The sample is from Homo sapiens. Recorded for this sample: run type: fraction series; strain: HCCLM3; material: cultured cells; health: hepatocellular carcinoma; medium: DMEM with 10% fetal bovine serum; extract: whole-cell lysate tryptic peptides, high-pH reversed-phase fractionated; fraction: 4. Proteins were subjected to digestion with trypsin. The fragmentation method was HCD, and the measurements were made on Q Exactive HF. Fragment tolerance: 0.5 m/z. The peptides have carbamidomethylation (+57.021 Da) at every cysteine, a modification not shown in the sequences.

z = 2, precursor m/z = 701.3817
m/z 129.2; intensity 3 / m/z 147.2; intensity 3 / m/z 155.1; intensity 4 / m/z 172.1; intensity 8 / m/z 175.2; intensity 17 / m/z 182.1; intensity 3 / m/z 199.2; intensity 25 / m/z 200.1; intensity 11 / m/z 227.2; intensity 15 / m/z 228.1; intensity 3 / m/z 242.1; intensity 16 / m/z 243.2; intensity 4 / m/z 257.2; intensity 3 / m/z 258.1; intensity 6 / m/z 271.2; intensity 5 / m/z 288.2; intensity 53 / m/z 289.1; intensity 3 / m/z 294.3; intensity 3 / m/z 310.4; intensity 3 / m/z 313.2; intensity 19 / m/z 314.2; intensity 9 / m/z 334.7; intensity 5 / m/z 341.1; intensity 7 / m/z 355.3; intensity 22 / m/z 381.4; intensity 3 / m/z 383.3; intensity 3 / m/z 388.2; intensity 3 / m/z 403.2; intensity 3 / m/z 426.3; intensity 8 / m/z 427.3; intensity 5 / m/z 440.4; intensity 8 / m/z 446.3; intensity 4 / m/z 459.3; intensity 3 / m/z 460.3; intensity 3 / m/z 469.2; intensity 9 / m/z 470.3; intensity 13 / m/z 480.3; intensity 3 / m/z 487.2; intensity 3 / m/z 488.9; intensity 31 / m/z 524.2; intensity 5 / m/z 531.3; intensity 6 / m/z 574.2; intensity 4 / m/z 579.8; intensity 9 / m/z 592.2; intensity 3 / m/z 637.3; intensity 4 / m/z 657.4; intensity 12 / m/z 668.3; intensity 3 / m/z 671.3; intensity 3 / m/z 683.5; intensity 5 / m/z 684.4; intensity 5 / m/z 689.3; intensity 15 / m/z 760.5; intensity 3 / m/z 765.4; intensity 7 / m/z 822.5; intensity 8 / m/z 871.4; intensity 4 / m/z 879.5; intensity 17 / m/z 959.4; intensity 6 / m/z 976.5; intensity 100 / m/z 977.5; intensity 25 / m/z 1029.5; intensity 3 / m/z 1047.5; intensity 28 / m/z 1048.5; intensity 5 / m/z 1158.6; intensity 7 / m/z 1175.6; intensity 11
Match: LLQAPGGPHQDLR - 99%
Theoretical neutral mass: 1400.7524 Da; Precursor mass error: -2.6 ppm; Bond coverage: 11 of 12; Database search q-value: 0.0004; Precursor neutral mass: 1400.749 Da; Residues the ladder does not order: none
Ion assignments: y1 (175.2), y2 (288.2), y3 (403.2), y4 (531.3), y5 (668.3), y6 (765.4), y6^2 (383.3), y7 (822.5), y8 (879.5), y8^2 (440.4), y9 (976.5), y9^2 (488.9), y10 (1047.5), y10^2 (524.2), y11 (1175.6), b2 (227.2), b3 (355.3), b4 (426.3), b7 (637.3), b9 (871.4), y2-17 (271.2), y9-17 (959.4), y10-18 (1029.5), y11-17 (1158.6), a2 (199.2), y9 isotope (977.5), y10 isotope (1048.5)